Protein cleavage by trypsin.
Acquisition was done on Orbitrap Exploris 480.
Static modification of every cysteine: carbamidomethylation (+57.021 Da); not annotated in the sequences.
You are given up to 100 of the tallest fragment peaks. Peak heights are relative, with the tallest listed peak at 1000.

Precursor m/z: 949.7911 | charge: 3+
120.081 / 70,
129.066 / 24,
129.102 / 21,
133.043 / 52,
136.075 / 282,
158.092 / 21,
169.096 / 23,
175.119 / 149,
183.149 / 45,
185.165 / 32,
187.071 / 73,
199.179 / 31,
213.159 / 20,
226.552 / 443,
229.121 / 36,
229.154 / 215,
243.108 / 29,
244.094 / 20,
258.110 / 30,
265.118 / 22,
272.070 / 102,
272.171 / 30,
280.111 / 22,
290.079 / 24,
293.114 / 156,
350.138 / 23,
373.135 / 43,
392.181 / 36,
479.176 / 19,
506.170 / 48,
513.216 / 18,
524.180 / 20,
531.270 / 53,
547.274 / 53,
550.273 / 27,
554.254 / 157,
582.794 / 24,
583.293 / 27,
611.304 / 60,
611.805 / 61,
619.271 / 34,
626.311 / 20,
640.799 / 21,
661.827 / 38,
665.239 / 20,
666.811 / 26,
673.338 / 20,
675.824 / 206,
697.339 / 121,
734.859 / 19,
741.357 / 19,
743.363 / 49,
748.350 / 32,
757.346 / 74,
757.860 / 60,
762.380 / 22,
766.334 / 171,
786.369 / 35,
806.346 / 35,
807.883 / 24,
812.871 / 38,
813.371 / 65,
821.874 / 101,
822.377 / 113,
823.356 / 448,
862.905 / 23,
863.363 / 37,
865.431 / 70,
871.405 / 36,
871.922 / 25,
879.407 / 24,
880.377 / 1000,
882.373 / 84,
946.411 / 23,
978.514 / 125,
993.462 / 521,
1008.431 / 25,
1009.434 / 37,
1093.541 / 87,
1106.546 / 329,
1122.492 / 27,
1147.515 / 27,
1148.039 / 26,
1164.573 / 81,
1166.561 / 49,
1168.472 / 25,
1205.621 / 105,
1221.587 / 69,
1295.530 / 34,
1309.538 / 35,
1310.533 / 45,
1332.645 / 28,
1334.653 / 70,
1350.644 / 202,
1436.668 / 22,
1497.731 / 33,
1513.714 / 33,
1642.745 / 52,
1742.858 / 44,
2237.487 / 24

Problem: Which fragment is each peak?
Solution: 120.08 -> imm F; 129.07 -> AG internal; 136.08 -> imm Y; 158.09 -> a2+; 169.10 -> PA internal; 175.12 -> y1+; 185.17 -> VI-CO internal; 187.07 -> DA internal; 213.16 -> VI internal; 243.11 -> b3+; 244.09 -> DAG internal; 258.11 -> AGE internal; 265.12 -> EY-CO internal; 293.11 -> EY internal; 373.14 -> DAGE internal; 392.18 -> YEV internal; 479.18 -> GEYE internal; 547.27 -> b11++; 550.27 -> b6+; 554.25 -> y4+; 582.79 -> b12++; 583.29 -> b12++ isotope; 611.30 -> b13++; 611.81 -> b13++ isotope; 666.81 -> b14-H2O++; 675.82 -> b14++; 697.34 -> b7+; 748.35 -> b15-H2O++; 766.33 -> y6+; 812.87 -> b16-H2O++; 813.37 -> b16-NH3++; 821.87 -> b16++; 822.38 -> b16++ isotope; 823.36 -> y7+; 862.91 -> b17-NH3++; 865.43 -> b9+; 871.41 -> b17++; 880.38 -> y8+; 978.51 -> b10+; 993.46 -> y9+; 1093.54 -> b11+; 1106.55 -> y10+; 1164.57 -> b12+; 1205.62 -> y11+; 1221.59 -> b13+; 1332.65 -> b14-H2O+; 1334.65 -> y12+; 1350.64 -> b14+; 1497.73 -> y13+; 1513.71 -> b15+; 1642.75 -> b16+

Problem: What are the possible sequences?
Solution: ANGVAHFPAIDAGEYEVIIGGPDSYER, 0.99

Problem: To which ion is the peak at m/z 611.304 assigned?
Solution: The ion at m/z 611.304 is b13++, corresponding to the first 13 residues (ANGVAHFPAIDAG), charge 2+.

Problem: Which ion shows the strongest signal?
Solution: m/z 880.377 is labelled y8+, which refers to the last 8 residues (GGPDSYER), charge 1+.